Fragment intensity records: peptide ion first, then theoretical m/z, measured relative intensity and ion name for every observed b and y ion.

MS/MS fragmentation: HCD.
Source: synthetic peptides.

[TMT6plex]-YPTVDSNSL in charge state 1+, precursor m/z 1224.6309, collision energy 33
    mz 393.234 intensity 100 = b1
    mz 490.286 intensity 6 = b2
    mz 535.236 intensity 1 = y5
    mz 591.334 intensity 24 = b3
    mz 634.304 intensity 1 = y6
    mz 690.402 intensity 16 = b4
    mz 805.429 intensity 48 = b5
    mz 832.405 intensity 22 = y8
    mz 892.461 intensity 8 = b6
    mz 1006.504 intensity 10 = b7
    mz 1093.536 intensity 6 = b8

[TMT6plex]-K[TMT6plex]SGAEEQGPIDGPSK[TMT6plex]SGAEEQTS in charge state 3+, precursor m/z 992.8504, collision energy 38
    mz 106.050 intensity 2 = y1
    mz 207.098 intensity 7 = y2
    mz 294.218 intensity 4 = b1(2+)
    mz 335.156 intensity 3 = y3
    mz 337.734 intensity 2 = b2(2+)
    mz 366.244 intensity 4 = b3(2+)
    mz 401.763 intensity 9 = b4(2+)
    mz 466.284 intensity 36 = b5(2+)
    mz 530.806 intensity 46 = b6(2+)
    mz 587.428 intensity 18 = b1
    mz 594.835 intensity 61 = b7(2+)
    mz 623.346 intensity 100 = b8(2+)
    mz 671.872 intensity 23 = b9(2+)
    mz 674.460 intensity 5 = b2
    mz 675.341 intensity 2 = y11(2+)
    mz 728.414 intensity 15 = b10(2+)
    mz 731.482 intensity 4 = b3
    mz 785.927 intensity 53 = b11(2+)
    mz 802.519 intensity 8 = b4
    mz 808.332 intensity 1 = y8
    mz 814.438 intensity 12 = b12(2+)
    mz 866.434 intensity 3 = y15(2+)
    mz 906.481 intensity 2 = b14(2+)
    mz 931.561 intensity 18 = b5
    mz 1060.604 intensity 22 = b6
    mz 1085.110 intensity 2 = b15(2+)
    mz 1128.626 intensity 1 = b16(2+)
    mz 1157.136 intensity 1 = b17(2+)
    mz 1165.590 intensity 3 = y9
    mz 1188.662 intensity 20 = b7
    mz 1192.655 intensity 1 = b18(2+)
    mz 1245.684 intensity 18 = b8
    mz 1252.622 intensity 3 = y10
    mz 1257.176 intensity 2 = b19(2+)
    mz 1321.698 intensity 2 = b20(2+)
    mz 1349.675 intensity 7 = y11
    mz 1406.696 intensity 13 = y12
    mz 1455.821 intensity 2 = b10
    mz 1521.723 intensity 5 = y13
    mz 1570.848 intensity 6 = b11

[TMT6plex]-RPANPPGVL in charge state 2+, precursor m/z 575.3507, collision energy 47
    mz 132.102 intensity 11 = y1
    mz 231.170 intensity 10 = y2
    mz 288.192 intensity 2 = y3
    mz 334.706 intensity 57 = b4(2+)
    mz 383.232 intensity 100 = b5(2+)
    mz 385.245 intensity 20 = y4
    mz 386.271 intensity 29 = b1
    mz 431.758 intensity 24 = b6(2+)
    mz 460.269 intensity 29 = b7(2+)
    mz 482.297 intensity 29 = y5
    mz 509.803 intensity 1 = b8(2+)
    mz 554.361 intensity 10 = b3
    mz 668.404 intensity 39 = b4
    mz 764.430 intensity 1 = y8
    mz 765.457 intensity 2 = b5
    mz 862.510 intensity 1 = b6
    mz 919.531 intensity 8 = b7

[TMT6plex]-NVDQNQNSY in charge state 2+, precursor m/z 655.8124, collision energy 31
    mz 182.081 intensity 21 = y1
    mz 269.113 intensity 30 = y2
    mz 344.213 intensity 20 = b1
    mz 443.282 intensity 55 = b2
    mz 558.308 intensity 100 = b3
    mz 686.367 intensity 90 = b4
    mz 800.410 intensity 90 = b5
    mz 928.469 intensity 74 = b6
    mz 1042.511 intensity 33 = b7

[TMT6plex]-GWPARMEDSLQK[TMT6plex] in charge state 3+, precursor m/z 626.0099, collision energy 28
    mz 287.192 intensity 9 = b1
    mz 376.276 intensity 32 = y1
    mz 399.235 intensity 13 = b5(2+)
    mz 464.755 intensity 2 = b6(2+)
    mz 473.271 intensity 21 = b2
    mz 504.334 intensity 28 = y2
    mz 529.276 intensity 13 = b7(2+)
    mz 586.790 intensity 100 = b8(2+)
    mz 617.418 intensity 5 = y3
    mz 630.306 intensity 5 = b9(2+)
    mz 641.361 intensity 7 = b4
    mz 686.848 intensity 4 = b10(2+)
    mz 702.379 intensity 15 = y10(2+)
    mz 704.450 intensity 56 = y4
    mz 750.877 intensity 9 = b11(2+)
    mz 795.419 intensity 7 = y11(2+)
    mz 797.462 intensity 2 = b5
    mz 819.477 intensity 13 = y5
    mz 948.520 intensity 6 = y6
    mz 1079.560 intensity 8 = y7
    mz 1172.572 intensity 5 = b8

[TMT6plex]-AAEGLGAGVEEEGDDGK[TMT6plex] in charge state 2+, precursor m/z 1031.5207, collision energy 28
    mz 301.207 intensity 16 = b1
    mz 372.244 intensity 14 = b2
    mz 376.276 intensity 10 = y1
    mz 433.297 intensity 100 = y2
    mz 501.287 intensity 32 = b3
    mz 548.324 intensity 32 = y3
    mz 558.308 intensity 11 = b4
    mz 663.351 intensity 3 = y4
    mz 671.393 intensity 26 = b5
    mz 720.373 intensity 15 = y5
    mz 728.414 intensity 12 = b6
    mz 799.451 intensity 17 = b7
    mz 849.415 intensity 9 = y6
    mz 856.473 intensity 6 = b8
    mz 881.421 intensity 2 = y16(2+)
    mz 955.541 intensity 9 = b9
    mz 978.458 intensity 9 = y7
    mz 1084.584 intensity 8 = b10
    mz 1107.500 intensity 8 = y8
    mz 1206.569 intensity 2 = y9
    mz 1213.626 intensity 5 = b11
    mz 1263.590 intensity 10 = y10
    mz 1334.627 intensity 4 = y11
    mz 1342.669 intensity 5 = b12
    mz 1391.649 intensity 11 = y12
    mz 1504.733 intensity 2 = y13
    mz 1514.717 intensity 7 = b14
    mz 1561.754 intensity 6 = y14
    mz 1629.744 intensity 13 = b15
    mz 1690.797 intensity 1 = y15
    mz 1761.834 intensity 2 = y16

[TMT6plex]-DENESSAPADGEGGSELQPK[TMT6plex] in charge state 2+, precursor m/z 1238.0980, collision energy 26
    mz 345.197 intensity 9 = b1
    mz 473.328 intensity 100 = y2
    mz 474.240 intensity 8 = b2
    mz 588.283 intensity 4 = b3
    mz 601.387 intensity 11 = y3
    mz 714.471 intensity 8 = y4
    mz 717.325 intensity 14 = b4
    mz 804.357 intensity 8 = b5
    mz 891.389 intensity 13 = b6
    mz 962.426 intensity 51 = b7
    mz 1044.589 intensity 11 = y8
    mz 1130.516 intensity 6 = b9
    mz 1230.653 intensity 69 = y10
    mz 1245.543 intensity 69 = b10
    mz 1345.680 intensity 4 = y11
    mz 1431.607 intensity 5 = b12
    mz 1513.770 intensity 17 = y13
    mz 1671.839 intensity 4 = y15

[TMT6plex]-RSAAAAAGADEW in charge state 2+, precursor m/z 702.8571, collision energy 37
    mz 205.097 intensity 15 = y1
    mz 334.140 intensity 1 = y2
    mz 379.230 intensity 12 = b6(2+)
    mz 386.271 intensity 3 = b1
    mz 414.748 intensity 13 = b7(2+)
    mz 443.259 intensity 27 = b8(2+)
    mz 478.777 intensity 12 = b9(2+)
    mz 536.291 intensity 100 = b10(2+)
    mz 544.340 intensity 1 = b3
    mz 600.812 intensity 20 = b11(2+)
    mz 615.378 intensity 3 = b4
    mz 686.415 intensity 6 = b5
    mz 757.452 intensity 8 = b6
    mz 828.489 intensity 6 = b7
    mz 885.510 intensity 7 = b8
    mz 956.547 intensity 3 = b9
    mz 1071.574 intensity 14 = b10
    mz 1200.617 intensity 2 = b11

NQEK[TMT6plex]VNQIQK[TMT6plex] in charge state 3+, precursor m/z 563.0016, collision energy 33
    mz 243.109 intensity 25 = b2
    mz 252.671 intensity 4 = y2(2+)
    mz 365.208 intensity 23 = b4(2+)
    mz 372.151 intensity 4 = b3
    mz 376.276 intensity 33 = y1
    mz 414.742 intensity 11 = b5(2+)
    mz 471.764 intensity 6 = b6(2+)
    mz 504.334 intensity 100 = y2
    mz 535.793 intensity 20 = b7(2+)
    mz 617.418 intensity 47 = y3
    mz 658.427 intensity 8 = y7(2+)
    mz 722.948 intensity 17 = y8(2+)
    mz 729.409 intensity 9 = b4
    mz 745.477 intensity 20 = y4
    mz 828.478 intensity 17 = b5
    mz 859.520 intensity 21 = y5
    mz 942.521 intensity 8 = b6

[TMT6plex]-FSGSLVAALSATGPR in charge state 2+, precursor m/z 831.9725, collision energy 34
    mz 175.119 intensity 20 = y1
    mz 272.172 intensity 11 = y2
    mz 329.193 intensity 16 = y3
    mz 377.239 intensity 100 = b1
    mz 464.271 intensity 41 = b2
    mz 521.292 intensity 19 = b3
    mz 588.310 intensity 8 = y6
    mz 608.324 intensity 37 = b4
    mz 701.394 intensity 13 = y7
    mz 721.408 intensity 57 = b5
    mz 772.431 intensity 24 = y8
    mz 820.477 intensity 68 = b6
    mz 843.468 intensity 74 = y9
    mz 891.514 intensity 34 = b7
    mz 942.537 intensity 45 = y10
    mz 962.551 intensity 49 = b8
    mz 1055.621 intensity 20 = y11
    mz 1075.635 intensity 34 = b9
    mz 1142.653 intensity 27 = y12
    mz 1162.667 intensity 22 = b10
    mz 1199.674 intensity 34 = y13
    mz 1286.706 intensity 94 = y14
    mz 1334.752 intensity 11 = b12

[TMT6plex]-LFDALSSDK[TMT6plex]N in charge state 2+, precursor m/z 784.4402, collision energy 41
    mz 343.254 intensity 39 = b1
    mz 490.319 intensity 52 = y2
    mz 605.346 intensity 100 = y3
    mz 676.387 intensity 35 = b4
    mz 692.378 intensity 8 = y4
    mz 718.414 intensity 3 = b9(2+)
    mz 779.410 intensity 15 = y5
    mz 789.471 intensity 19 = b5
    mz 876.503 intensity 12 = b6
    mz 892.494 intensity 6 = y6
    mz 963.531 intensity 15 = y7
    mz 1078.558 intensity 21 = y8
    mz 1225.626 intensity 6 = y9

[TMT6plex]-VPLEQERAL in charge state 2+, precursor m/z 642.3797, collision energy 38
    mz 132.102 intensity 3 = y1
    mz 203.139 intensity 4 = y2
    mz 329.239 intensity 100 = b1
    mz 359.240 intensity 14 = y3
    mz 426.291 intensity 3 = b2
    mz 478.264 intensity 4 = y8(2+)
    mz 488.283 intensity 2 = y4
    mz 539.375 intensity 13 = b3
    mz 541.314 intensity 13 = b7(2+)
    mz 576.832 intensity 1 = b8(2+)
    mz 616.341 intensity 13 = y5
    mz 668.418 intensity 16 = b4
    mz 745.384 intensity 6 = y6
    mz 796.477 intensity 7 = b5
    mz 858.468 intensity 4 = y7
    mz 925.519 intensity 5 = b6
    mz 955.521 intensity 82 = y8

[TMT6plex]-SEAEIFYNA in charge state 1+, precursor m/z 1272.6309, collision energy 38
    mz 317.202 intensity 10 = b1
    mz 446.245 intensity 31 = b2
    mz 517.282 intensity 28 = b3
    mz 646.325 intensity 100 = b4
    mz 759.409 intensity 28 = b5
    mz 906.477 intensity 11 = b6
    mz 1069.540 intensity 1 = b7